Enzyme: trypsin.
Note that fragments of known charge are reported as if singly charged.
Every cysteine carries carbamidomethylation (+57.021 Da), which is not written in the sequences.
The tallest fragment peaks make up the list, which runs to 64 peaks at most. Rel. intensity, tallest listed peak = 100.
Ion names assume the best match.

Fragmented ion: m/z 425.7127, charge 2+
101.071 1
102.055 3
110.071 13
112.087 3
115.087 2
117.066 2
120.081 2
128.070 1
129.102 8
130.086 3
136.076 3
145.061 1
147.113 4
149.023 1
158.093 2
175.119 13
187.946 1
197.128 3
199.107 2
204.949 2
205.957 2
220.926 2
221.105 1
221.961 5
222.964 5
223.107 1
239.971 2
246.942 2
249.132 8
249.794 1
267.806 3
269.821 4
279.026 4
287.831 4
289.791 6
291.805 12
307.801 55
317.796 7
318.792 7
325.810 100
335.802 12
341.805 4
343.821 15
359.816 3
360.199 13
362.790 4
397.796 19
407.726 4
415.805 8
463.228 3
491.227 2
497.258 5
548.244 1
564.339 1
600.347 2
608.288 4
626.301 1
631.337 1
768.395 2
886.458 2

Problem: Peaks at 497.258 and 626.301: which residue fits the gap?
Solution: The gap amounts to 129.043; the matching residue is glutamate (E) at residue mass 129.043.

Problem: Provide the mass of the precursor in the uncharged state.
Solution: From (m/z − 1.00728) × 2 we get 849.411 Da.

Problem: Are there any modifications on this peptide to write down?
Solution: Modified: yes (cyclisation to pyroglutamate on the N-terminus).

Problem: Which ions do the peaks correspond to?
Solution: 101.071 [Imm-Q], 102.055 [Imm-E], 110.071 [Imm-H], 112.087 [Imm-R-NH3], 158.093 [y1-NH3], 175.119 [y1], 197.128 [a2], 249.132 [y4++], 360.199 [y3], 463.228 [a4], 491.227 [b4], 497.258 [y4], 548.244 [b5], 608.288 [y5-H2O], 626.301 [y5]

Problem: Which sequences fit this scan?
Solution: [-17.0265]-QLEHGQR
Estimated confidence: firm
Not ruled out: n/a

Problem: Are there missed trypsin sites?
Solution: No site was missed.

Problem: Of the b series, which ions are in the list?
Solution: b4 and b5.

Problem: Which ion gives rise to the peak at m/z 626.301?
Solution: Peak at m/z 626.301, assigned y5: the last 5 residues (EHGQR), charge 1+.

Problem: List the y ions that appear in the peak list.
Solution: y1, y3, y4 and y5.